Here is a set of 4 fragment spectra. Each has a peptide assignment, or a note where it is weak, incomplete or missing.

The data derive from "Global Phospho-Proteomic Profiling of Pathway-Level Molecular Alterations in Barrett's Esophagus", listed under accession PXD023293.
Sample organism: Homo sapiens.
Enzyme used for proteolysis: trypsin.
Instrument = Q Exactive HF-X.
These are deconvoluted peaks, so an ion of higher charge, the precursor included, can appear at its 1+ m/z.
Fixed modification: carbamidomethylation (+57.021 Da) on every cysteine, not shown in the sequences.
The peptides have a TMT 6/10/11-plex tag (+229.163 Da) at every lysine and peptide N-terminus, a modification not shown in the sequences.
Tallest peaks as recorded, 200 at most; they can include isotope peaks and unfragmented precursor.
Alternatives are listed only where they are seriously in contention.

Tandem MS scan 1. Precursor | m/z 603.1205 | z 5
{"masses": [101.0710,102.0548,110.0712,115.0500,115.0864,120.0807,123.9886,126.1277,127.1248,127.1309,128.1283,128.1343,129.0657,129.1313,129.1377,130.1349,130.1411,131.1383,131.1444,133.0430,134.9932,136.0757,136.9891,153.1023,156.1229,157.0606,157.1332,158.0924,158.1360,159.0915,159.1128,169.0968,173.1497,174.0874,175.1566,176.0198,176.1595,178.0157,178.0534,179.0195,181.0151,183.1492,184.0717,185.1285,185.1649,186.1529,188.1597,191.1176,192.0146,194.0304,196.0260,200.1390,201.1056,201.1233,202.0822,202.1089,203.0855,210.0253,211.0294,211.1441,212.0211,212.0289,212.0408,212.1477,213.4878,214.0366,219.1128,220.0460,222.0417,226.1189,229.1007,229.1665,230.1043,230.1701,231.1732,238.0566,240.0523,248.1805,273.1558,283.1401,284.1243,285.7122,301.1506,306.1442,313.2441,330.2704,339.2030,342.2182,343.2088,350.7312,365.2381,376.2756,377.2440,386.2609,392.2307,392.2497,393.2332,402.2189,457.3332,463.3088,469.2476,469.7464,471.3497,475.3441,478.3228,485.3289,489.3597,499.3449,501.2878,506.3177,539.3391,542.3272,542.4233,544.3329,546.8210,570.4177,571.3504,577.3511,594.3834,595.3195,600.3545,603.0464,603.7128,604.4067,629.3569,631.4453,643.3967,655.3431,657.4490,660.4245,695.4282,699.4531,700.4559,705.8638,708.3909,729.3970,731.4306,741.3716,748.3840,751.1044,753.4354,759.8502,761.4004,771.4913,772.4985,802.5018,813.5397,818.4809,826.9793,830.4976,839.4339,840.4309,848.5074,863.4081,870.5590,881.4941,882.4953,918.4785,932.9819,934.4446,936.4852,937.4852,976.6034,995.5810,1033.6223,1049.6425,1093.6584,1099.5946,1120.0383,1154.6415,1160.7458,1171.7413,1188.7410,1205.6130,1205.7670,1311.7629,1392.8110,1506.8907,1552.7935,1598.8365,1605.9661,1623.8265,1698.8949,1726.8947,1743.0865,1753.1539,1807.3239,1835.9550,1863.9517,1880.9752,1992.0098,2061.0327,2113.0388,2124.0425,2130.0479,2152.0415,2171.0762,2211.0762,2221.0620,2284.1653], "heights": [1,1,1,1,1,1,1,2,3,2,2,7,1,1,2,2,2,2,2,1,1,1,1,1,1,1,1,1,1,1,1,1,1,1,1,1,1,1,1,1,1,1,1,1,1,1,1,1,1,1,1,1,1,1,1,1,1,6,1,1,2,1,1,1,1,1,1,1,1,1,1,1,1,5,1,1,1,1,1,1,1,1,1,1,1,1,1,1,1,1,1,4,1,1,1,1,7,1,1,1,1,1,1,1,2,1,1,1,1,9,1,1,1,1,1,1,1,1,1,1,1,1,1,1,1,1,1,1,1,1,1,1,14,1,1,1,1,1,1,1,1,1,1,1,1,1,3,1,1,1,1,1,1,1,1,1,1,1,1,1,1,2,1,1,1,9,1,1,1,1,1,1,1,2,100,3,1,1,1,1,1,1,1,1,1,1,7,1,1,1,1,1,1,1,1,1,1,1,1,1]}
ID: RQDLEVEVRDEQHQCSLGNLK 0.60
What each peak is: 128.1343: reporter, 230.1701: whole tag, 376.2756: y1, 127.1248: reporter, 126.1277: reporter, 130.1411: reporter, 128.1283: reporter, 131.1444: reporter, 127.1309: reporter, 129.1377: reporter, 130.1349: reporter, 131.1383: reporter, 1726.8947: b12, 110.0712: H immonium, 1992.0098: b14, 1835.9550: a13, 660.4245: y4, 1863.9517: b13, 629.3569: b3, 471.3497: y2-H2O, 489.3597: y2, 2124.0425: y16-NH3, 231.1732: whole tag+i, 1099.5946: b7, 101.0710: Q immonium, 1698.8949: a12, 102.0548: E immonium, 129.1313: reporter, 1598.8365: b11, 2152.0415: b15, 643.3967: y4-NH3, 133.0430: C(cam) immonium, 2221.0620: b16-H2O, 1120.0383: b16^2

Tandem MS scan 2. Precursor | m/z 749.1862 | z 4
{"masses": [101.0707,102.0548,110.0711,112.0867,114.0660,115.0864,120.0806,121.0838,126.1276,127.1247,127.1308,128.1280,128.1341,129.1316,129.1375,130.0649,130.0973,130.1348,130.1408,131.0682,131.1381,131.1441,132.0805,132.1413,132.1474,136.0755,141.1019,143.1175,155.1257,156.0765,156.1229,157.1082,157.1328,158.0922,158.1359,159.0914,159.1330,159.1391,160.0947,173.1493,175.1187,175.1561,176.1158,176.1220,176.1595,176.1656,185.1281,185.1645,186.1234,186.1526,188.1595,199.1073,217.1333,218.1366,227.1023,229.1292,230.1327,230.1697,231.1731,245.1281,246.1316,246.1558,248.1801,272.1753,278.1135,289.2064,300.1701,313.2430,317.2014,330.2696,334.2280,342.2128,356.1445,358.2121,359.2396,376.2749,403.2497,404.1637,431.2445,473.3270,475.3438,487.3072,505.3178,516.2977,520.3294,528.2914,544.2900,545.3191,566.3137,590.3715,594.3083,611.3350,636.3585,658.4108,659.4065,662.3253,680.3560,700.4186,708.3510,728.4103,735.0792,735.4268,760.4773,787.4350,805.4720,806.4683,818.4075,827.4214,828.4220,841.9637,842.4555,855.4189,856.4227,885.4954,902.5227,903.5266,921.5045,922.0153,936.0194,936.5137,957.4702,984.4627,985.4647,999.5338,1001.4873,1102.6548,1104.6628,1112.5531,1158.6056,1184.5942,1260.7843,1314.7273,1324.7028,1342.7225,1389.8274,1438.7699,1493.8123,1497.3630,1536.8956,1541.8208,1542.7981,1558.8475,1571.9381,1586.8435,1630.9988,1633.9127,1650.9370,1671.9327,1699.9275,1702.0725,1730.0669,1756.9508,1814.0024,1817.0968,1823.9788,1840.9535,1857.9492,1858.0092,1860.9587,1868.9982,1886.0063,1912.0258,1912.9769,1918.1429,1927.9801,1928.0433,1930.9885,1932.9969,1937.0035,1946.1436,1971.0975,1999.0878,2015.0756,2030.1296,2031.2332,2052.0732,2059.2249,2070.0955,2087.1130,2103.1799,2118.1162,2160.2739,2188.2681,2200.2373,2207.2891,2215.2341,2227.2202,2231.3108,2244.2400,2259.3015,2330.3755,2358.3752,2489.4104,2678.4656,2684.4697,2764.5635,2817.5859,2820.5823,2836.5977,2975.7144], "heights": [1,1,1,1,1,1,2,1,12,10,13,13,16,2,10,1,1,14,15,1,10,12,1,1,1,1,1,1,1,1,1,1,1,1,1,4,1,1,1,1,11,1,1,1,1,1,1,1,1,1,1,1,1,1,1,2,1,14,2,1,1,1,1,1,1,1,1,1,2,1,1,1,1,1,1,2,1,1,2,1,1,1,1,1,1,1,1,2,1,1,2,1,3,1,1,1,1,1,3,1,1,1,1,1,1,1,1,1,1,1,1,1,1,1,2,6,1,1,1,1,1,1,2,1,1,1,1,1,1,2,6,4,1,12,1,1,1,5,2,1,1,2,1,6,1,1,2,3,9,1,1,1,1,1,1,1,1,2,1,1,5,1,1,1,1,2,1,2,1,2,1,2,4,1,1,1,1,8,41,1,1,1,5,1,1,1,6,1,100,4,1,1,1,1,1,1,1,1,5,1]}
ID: SLLEDKEKVSELEAVMEK 0.90
What each peak is: 128.1341: reporter, 130.1408: reporter, 130.1348: reporter, 230.1697: whole tag, 128.1280: reporter, 127.1308: reporter, 126.1276: reporter, 131.1441: reporter, 129.1375: reporter, 127.1247: reporter, 131.1381: reporter, 2188.2681: b13, 1497.3630: p^2, 2259.3015: b14, 636.3585: y3, 317.2014: b1, 1946.1436: b11, 231.1731: whole tag+i, 376.2749: y1, 129.1316: reporter, 2059.2249: b12, 505.3178: y2, 2207.2891: y13, 2358.3752: b15, 806.4683: y5, 289.2064: a1, 735.4268: y4, 787.4350: b5, 132.1474: reporter+i, 132.1413: reporter+i, 1918.1429: a11, 487.3072: y2-H2O, 102.0548: E immonium, 2160.2739: a13, 1730.0669: b9, 2489.4104: b16, 1630.9988: b8, 2231.3108: a14, 1702.0725: a9, 1817.0968: b10, 2031.2332: a12, 2330.3755: a15

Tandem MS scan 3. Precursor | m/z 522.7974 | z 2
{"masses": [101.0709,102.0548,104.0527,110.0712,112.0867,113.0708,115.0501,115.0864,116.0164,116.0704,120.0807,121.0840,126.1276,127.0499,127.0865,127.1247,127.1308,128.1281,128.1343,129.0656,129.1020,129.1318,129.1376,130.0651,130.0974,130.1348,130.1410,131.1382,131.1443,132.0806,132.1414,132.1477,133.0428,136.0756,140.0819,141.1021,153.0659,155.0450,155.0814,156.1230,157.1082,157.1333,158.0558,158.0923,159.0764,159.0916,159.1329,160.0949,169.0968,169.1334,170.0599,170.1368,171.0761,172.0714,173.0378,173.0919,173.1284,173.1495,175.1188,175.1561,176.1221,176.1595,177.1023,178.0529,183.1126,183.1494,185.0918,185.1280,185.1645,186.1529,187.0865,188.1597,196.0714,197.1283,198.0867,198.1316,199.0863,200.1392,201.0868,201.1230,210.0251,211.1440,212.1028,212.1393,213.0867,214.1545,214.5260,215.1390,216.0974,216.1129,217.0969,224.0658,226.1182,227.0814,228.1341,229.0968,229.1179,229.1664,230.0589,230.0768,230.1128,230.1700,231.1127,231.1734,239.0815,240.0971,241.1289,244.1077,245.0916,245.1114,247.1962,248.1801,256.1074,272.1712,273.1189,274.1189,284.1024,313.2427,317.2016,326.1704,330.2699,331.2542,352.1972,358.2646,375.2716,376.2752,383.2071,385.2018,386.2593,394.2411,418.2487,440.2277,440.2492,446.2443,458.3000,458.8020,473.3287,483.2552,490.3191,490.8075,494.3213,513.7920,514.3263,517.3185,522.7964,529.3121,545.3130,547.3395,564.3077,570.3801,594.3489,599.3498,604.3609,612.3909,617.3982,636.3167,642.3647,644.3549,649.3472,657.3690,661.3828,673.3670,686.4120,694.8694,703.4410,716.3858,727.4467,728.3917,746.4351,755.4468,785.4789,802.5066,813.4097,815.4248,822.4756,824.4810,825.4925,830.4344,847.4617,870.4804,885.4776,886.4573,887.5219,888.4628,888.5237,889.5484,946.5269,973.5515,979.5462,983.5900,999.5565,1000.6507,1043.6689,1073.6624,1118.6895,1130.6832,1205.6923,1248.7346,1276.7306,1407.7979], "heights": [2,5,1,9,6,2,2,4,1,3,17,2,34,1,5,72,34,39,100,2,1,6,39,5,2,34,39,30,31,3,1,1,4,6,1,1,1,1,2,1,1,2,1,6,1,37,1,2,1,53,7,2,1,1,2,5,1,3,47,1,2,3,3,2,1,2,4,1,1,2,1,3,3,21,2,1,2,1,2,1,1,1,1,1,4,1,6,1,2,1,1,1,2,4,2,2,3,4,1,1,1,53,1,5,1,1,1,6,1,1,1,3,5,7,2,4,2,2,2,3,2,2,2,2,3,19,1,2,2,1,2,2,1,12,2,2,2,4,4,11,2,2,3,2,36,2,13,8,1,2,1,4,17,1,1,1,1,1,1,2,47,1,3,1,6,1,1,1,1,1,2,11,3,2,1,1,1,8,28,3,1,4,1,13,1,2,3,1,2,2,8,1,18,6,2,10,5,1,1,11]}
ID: SEVPLDR 0.80
What each peak is: 128.1343: reporter, 127.1247: reporter, 230.1700: whole tag, 175.1188: y1, 129.1376: reporter, 128.1281: reporter, 130.1410: reporter, 522.7964: p^2, 127.1308: reporter, 130.1348: reporter, 126.1276: reporter, 131.1443: reporter, 131.1382: reporter, 545.3130: b3, 446.2443: b2, 112.0867: R-NH3 immonium, 158.0923: y1-NH3, 129.1318: reporter, 102.0548: E immonium, 231.1734: whole tag+i, 483.2552: y4-NH3, 599.3498: y5, 870.4804: b6, 273.1189: y2-NH3, 517.3185: a3, 317.2016: b1, 513.7920: p-H2O^2, 418.2487: a2, 176.1221: y1+i, 157.1082: y1-H2O, 642.3647: b4, 132.1477: reporter+i, 132.1414: reporter+i, 755.4468: b5, 728.3917: y6

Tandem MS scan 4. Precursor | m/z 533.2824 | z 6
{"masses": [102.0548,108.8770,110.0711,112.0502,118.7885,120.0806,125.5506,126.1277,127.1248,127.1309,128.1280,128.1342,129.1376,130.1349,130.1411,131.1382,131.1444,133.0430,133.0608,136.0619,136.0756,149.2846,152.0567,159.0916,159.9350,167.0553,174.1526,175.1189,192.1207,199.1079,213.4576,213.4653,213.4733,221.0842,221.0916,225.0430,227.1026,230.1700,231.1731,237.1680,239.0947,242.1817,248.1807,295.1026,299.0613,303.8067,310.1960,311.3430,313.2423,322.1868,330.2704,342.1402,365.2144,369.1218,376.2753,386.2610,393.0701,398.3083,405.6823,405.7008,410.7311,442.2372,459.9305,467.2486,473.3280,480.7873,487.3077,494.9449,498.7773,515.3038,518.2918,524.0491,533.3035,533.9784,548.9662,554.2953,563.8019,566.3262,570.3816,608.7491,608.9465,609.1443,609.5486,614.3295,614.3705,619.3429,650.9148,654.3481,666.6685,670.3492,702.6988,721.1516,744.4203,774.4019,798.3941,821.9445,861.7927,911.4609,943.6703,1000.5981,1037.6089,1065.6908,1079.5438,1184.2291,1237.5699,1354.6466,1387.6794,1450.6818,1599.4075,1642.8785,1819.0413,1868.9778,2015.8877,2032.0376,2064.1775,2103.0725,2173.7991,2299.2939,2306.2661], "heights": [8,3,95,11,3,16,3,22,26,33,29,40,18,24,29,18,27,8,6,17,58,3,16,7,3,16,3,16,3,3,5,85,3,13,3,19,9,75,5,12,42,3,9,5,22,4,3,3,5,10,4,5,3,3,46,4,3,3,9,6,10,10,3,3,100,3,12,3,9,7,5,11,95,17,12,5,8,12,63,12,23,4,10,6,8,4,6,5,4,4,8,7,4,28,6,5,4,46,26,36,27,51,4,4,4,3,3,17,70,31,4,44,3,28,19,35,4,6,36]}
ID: VGEVCHITCKPEYAYGSAGSPPK 0.99
What each peak is: 473.3280: y2, 110.0711: H immonium, 230.1700: whole tag, 570.3816: y3, 136.0756: Y immonium, 911.4609: b6, 376.2753: y1, 1868.9778: b12, 128.1342: reporter, 2103.0725: b14, 127.1309: reporter, 1642.8785: b10, 130.1411: reporter, 128.1280: reporter, 2032.0376: b13, 774.4019: b5, 131.1444: reporter, 127.1248: reporter, 130.1349: reporter, 126.1277: reporter, 129.1376: reporter, 131.1382: reporter, 487.3077: a3, 237.1680: y2^2, 614.3705: b4, 133.0430: C(cam) immonium, 102.0548: E immonium, 515.3038: b3, 554.2953: b8-H2O^2, 231.1731: whole tag+i, 821.9445: b10^2, 619.3429: TCK internal, 386.2610: b2